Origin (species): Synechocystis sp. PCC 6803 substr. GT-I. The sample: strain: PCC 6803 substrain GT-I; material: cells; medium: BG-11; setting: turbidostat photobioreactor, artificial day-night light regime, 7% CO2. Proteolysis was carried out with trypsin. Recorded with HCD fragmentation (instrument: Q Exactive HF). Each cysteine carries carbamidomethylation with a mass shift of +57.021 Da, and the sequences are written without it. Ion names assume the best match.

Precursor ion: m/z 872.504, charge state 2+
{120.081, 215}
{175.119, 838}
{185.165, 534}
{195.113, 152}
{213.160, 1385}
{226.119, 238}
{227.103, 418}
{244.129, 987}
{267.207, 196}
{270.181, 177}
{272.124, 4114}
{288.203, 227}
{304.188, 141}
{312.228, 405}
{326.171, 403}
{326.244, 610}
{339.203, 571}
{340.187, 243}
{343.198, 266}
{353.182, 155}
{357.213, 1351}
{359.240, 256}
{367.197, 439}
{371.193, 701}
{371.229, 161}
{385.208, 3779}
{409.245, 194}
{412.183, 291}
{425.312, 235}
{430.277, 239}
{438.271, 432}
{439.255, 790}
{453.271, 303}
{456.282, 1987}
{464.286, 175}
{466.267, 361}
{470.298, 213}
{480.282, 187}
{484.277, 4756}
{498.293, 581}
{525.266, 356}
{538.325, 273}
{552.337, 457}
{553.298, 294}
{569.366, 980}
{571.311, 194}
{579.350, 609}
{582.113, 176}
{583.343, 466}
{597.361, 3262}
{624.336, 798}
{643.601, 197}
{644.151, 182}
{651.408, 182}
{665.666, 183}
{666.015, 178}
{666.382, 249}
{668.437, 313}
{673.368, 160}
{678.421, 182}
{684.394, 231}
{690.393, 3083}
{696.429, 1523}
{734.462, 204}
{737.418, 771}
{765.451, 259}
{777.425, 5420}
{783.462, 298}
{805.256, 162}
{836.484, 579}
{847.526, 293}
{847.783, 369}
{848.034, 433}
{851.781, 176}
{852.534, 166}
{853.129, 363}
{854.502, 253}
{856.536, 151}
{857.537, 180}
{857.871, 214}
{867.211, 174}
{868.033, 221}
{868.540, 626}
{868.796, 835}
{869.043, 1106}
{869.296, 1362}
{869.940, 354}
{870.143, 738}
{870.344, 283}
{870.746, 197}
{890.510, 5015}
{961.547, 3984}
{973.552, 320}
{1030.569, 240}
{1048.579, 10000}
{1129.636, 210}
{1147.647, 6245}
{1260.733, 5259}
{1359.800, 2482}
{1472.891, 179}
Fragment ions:
y1 +R 175.119
y2 +I 288.203
y3 +A 359.240
y4 +A 430.277
y6 +PY 690.393
y7 +S 777.425
y8 +I 890.510
y9 +A 961.547
y10 +S 1048.579
y11 +V 1147.647
y12 +L 1260.733
y13 +V 1359.800
y14 +I 1472.891
b3 +N(+0.98)GV 272.124
b4 +I 385.208
b5 +V 484.277
b6 +L 597.361
b7 +V 696.429
b8 +S 783.462
b9 +A 854.502
y6-NH3 673.368
y10-H2O 1030.569
y11-H2O 1129.636
b4-H2O 367.197
b5-H2O 466.267
b6-H2O 579.350
b7-H2O 678.421
b8-H2O 765.451
b9-H2O 836.484
a3 244.129
a4 357.213
a5 456.282
a6 569.366
a7 668.437
internal VI-CO 185.165
internal VI 213.160
internal GVI 270.181
internal VIV 312.228
internal IVL 326.244
internal LVSA 371.229
internal VIVL 425.312
First choice: N(+0.98)GVIVLVSAISPYAAIR
Certainty: 99%
Modified residues: deamidation on N1
Formula: C80H134N20O23
Matched intensity: 78%
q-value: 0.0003
Source protein: Probable adenylyl-sulfate kinase (cysC, P72940)
Location: 76-92
Organism: Synechocystis sp.
Neutral mass: 1742.993 Da
Order not fixed by the main ion series: N1-V3, P12-Y13